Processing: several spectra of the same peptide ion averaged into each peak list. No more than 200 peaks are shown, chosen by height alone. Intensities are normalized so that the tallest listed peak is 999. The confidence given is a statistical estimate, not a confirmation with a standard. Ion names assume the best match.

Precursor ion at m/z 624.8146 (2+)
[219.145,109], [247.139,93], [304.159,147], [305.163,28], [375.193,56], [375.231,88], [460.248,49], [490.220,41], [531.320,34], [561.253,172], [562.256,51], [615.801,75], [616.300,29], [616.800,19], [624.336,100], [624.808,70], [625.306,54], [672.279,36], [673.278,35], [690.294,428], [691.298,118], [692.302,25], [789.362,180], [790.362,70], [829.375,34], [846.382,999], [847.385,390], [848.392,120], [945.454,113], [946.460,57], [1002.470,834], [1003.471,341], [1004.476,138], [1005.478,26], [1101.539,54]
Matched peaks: a2 (219.15) | b2 (247.14) | b3 (304.16) | b3 iso1 (305.16) | y3 (375.19) | b5 (460.25) | y4 (490.22) | y5 (561.25) | y5 iso1 (562.26) | parent-H2O²⁺ (615.80) | parent-H2O²⁺ iso1 (616.30) | parent-H2O²⁺ iso2 (616.80) | parent²⁺ (624.81) | parent²⁺ iso1 (625.31) | y6-H2O (672.28) | y6 (690.29) | y6 iso1 (691.30) | y6 iso2 (692.30) | y7 (789.36) | y7 iso1 (790.36) | y8 (846.38) | y8 iso1 (847.39) | y8 iso2 (848.39) | b10 (945.45) | b10 iso1 (946.46) | y10 (1002.47) | y10 iso1 (1003.47) | y10 iso2 (1004.48) | y10 iso3 (1005.48) | y11 (1101.54)
Candidates:
1) FVGVGVEADAER (secure)
Modifications: none
Elemental formula: C54H85N15O19
Theoretical neutral mass: 1247.6146 Da
Residues whose order the peaks leave open: E11-R12

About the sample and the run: The origin of the sample is Zea mays. Acquired with CID fragmentation.